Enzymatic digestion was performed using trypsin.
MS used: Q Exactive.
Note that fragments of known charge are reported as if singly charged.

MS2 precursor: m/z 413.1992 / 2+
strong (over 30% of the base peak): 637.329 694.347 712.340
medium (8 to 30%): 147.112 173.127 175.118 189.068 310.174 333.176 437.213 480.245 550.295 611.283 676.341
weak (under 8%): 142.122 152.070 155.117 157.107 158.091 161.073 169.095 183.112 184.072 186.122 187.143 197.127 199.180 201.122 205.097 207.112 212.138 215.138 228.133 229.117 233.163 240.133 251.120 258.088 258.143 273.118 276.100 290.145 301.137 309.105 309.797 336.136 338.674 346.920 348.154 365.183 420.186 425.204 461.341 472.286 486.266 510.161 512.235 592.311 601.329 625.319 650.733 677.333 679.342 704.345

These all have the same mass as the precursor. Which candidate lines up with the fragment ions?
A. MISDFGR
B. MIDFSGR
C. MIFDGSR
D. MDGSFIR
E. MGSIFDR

E fits best. Totals of matched b and y ions: 2 for A, 2 for B, 2 for C, 2 for D and 8 for E.

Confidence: 99%
Fragment annotation: y1-H2O at 157.107, y1-NH3 at 158.091, a2 at 161.073, int. SI-CO at 173.127, y1 at 175.118, int. SI-H2O at 183.112, b2 at 189.068, int. SI at 201.122, int. GSI-H2O at 240.133, b3-H2O at 258.088, int. GSI at 258.143, y2-NH3 at 273.118, b3 at 276.100, y2 at 290.145, y6-H2O²⁺ at 338.674, y3-NH3 at 420.186, y3 at 437.213, y4 at 550.295, y5 at 637.329, y6-H2O at 676.341, y6 at 694.347